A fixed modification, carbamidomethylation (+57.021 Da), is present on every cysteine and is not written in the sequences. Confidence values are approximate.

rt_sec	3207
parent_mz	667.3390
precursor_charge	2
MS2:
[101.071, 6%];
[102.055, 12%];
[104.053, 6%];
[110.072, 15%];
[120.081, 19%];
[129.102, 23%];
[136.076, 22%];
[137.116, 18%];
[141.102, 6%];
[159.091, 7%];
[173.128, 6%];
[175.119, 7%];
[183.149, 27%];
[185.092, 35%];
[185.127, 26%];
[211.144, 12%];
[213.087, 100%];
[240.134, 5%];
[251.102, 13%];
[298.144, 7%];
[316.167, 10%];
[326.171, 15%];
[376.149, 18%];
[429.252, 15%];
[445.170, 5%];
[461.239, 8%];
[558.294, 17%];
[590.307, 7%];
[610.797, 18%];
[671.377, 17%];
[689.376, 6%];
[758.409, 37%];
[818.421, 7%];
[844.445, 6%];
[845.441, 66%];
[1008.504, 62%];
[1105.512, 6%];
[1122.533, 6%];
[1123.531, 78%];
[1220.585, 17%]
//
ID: LPDYSSIEIMR(+10)
Match probability: 99%
Other possibilities: -
PTMs: a heavy SILAC label on R11
Chemical formula: C52[13C]6H94N10[15N]4O19S
Precursor error: +0.9 ppm
Intensity explained: 79%
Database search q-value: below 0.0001
Protein: E3 ubiquitin-protein ligase TRIP12 (TRIP12, Q14669)
Position in protein: 1965-1975
Fragment assignments: 102.055 (imm E), 104.053 (imm M), 136.076 (imm Y), 183.149 (a2+), 185.092 (int. PD-CO), 185.127 (y1+), 211.144 (b2+), 213.087 (int. PD), 251.102 (int. YS), 316.167 (y2+), 326.171 (b3+), 376.149 (int. PDY), 429.252 (y3+), 558.294 (y4+), 610.797 (y10++), 671.377 (y5+), 758.409 (y6+), 845.441 (y7+), 1008.504 (y8+), 1105.512 (y9-H2O+), 1123.531 (y9+), 1220.585 (y10+)

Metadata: The sample was taken from Homo sapiens. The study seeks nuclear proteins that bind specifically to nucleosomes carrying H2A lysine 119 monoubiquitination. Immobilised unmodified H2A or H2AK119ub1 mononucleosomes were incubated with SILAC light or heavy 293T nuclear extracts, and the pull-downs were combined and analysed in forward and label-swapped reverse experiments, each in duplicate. The protease used was trypsin. For these measurements the instrument was Q Exactive and fragmentation was done by HCD.